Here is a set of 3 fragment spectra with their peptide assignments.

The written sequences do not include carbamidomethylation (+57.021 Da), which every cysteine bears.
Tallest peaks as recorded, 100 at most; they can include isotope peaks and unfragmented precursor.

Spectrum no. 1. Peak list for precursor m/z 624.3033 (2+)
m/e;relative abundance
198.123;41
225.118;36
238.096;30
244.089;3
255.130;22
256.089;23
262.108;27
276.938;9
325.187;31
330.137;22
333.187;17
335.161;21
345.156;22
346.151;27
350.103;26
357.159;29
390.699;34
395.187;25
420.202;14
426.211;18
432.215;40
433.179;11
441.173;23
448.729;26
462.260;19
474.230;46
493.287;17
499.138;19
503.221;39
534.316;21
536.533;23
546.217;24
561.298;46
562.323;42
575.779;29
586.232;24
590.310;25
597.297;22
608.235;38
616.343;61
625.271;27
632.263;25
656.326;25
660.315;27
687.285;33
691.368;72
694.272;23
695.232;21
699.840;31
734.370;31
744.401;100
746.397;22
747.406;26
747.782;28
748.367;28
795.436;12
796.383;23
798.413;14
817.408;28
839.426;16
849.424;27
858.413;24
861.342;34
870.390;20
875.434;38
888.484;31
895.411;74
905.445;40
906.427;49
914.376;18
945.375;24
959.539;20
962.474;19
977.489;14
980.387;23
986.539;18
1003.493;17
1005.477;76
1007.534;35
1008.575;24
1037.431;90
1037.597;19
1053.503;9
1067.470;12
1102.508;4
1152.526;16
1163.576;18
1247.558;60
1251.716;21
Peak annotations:
mz,ion
432.215,y(3) +EQR
616.343,y(5) +AL
744.401,y(6) +Q
1005.477,y(8) +TC
632.263,b(5)
Top hit: ELTCQALEQR
Assignment confidence: good, 90%

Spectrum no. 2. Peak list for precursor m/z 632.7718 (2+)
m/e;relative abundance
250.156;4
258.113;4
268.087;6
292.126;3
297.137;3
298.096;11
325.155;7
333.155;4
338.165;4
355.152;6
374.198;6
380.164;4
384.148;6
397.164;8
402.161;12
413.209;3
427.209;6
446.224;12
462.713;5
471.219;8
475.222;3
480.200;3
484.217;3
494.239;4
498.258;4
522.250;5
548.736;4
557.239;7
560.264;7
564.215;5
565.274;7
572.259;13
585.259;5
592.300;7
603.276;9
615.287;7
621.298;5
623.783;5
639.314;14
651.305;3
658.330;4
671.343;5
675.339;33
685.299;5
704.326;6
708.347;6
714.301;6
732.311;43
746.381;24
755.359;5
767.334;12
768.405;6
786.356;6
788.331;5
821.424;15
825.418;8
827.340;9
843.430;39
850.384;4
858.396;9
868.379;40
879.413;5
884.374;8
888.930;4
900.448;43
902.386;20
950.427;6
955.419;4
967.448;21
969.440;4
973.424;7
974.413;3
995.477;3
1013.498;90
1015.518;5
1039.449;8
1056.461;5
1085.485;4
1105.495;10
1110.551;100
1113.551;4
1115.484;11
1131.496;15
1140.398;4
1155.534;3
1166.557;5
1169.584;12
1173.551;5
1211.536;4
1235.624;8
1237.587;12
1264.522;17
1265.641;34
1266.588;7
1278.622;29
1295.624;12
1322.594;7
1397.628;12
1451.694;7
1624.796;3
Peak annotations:
mz,ion
565.274,y(4)
767.334,y(6) +SD
868.379,y(7) +T
967.448,y(8) +V
298.096,b(2) +CH
397.164,b(3) +V
950.427,y(8)-NH3
475.222,y(8)-H2O²⁺
480.200,b(4)-H2O
Top hit: CHVTSDFENR
Assignment confidence: good, 90%

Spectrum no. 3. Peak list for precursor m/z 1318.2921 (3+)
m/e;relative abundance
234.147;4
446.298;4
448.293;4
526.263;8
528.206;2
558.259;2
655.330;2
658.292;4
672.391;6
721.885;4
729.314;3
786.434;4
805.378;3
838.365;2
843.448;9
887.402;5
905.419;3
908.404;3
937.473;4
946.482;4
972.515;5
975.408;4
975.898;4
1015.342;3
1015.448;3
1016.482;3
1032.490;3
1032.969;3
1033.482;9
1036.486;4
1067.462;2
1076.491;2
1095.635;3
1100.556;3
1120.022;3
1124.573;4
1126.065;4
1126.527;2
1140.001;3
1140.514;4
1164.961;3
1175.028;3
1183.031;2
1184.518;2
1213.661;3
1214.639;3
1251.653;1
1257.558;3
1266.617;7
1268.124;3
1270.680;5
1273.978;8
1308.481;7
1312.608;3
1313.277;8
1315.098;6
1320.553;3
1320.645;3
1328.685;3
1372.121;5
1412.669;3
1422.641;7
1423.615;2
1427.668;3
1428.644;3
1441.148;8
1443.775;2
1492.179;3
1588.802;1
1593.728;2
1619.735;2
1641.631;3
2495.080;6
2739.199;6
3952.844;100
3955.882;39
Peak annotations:
mz,ion
234.147,y(2) +SK
446.298,y(4) +LV
672.391,y(6) +PE
786.434,y(7) +N
843.448,y(8) +G
972.515,y(9) +E
1100.556,y(10) +Q
1213.661,y(11) +I
1328.685,y(12) +D
1588.802,y(14) +FL
1124.573,y(20)²⁺
526.263,b(5)
905.419,b(8) +FMT
1033.482,b(9) +Q
1422.641,b(12) +PEY
975.408,b(17)²⁺
1183.031,b(21)²⁺
937.473,y(17)-NH3²⁺
655.330,b(6)-H2O
887.402,b(8)-H2O
1015.448,b(9)-H2O
2495.080,b(22)-NH3
1312.608,prec-NH3³⁺
3952.844,prec
558.259,internal PEYPA
Top hit: SSIHTFMTQPEYPADDELSQSFLDIQEGNPELVSK
Assignment confidence: good, 90%

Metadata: Sample organism: Mus musculus. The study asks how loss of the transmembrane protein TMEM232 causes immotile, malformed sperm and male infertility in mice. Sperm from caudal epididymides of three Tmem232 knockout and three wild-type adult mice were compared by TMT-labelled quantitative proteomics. Enzyme used for proteolysis: trypsin. Instrument: timsTOF Pro. Fragment peaks have been charge-reduced to 1+ wherever their charge could be determined.